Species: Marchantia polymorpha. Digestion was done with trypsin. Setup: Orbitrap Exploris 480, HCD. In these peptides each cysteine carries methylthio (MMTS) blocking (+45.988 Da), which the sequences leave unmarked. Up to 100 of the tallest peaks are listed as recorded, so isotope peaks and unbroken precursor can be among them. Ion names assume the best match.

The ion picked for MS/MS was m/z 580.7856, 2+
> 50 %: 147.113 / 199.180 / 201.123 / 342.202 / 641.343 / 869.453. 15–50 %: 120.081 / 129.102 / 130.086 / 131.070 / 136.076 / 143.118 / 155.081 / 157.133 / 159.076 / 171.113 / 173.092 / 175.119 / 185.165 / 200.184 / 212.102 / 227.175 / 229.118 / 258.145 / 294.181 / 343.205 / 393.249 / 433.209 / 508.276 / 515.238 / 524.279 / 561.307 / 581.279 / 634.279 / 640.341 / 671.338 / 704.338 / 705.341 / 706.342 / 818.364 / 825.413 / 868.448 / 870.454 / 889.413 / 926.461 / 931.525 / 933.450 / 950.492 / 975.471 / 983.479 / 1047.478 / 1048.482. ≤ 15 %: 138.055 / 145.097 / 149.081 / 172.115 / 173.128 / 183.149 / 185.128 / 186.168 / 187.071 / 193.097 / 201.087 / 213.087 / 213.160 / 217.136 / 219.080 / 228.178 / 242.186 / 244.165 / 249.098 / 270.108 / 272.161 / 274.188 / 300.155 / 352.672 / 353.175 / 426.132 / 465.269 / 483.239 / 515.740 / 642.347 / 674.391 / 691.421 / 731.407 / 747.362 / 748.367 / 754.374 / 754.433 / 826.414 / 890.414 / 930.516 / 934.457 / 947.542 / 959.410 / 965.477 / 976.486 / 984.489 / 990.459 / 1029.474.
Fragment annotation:
| m/z | ion |
|---|---|
| 147.113 | y1 |
| 294.181 | y2 |
| 393.249 | y3 |
| 508.276 | y4 |
| 671.338 | y5 |
| 889.413 | y7 |
| 990.459 | y8 |
| 1047.478 | y9 |
| 171.113 | b2 |
| 272.161 | b3 |
| 129.102 | y1-H2O |
| 130.086 | y1-NH3 |
| 754.374 | y6-CH4SO |
| 825.413 | y7-CH4SO |
| 926.461 | y8-CH4SO |
| 983.479 | y9-CH4SO |
| 1029.474 | y9-H2O |
| 515.238 | y9-H2O++ |
| 143.118 | a2 |
| 244.165 | a3 |
| 426.132 | M[+15.9949]YD internal |
| 120.081 | imm F |
| 136.076 | imm Y |
| 172.115 | b2 13C |
| 515.740 | y9-H2O++ 13C |
| 826.414 | y7-CH4SO 13C |
| 890.414 | y7 13C |
| 984.489 | y9-CH4SO 13C |
| 1048.482 | y9 13C |
Top candidate: IGTAM[+15.9949]YDVFK
Confidence: 99%
Modifications: oxidation on M5; Elemental formula: C53H81N11O16S; Monoisotopic mass: 1159.5583 Da; Explained intensity: 32%; Backbone bonds with an ion: 8 of 9; Protein's organism: Marchantia polymorpha; Observed mass: 1159.557 Da; Residues the ladder does not order: A4-M5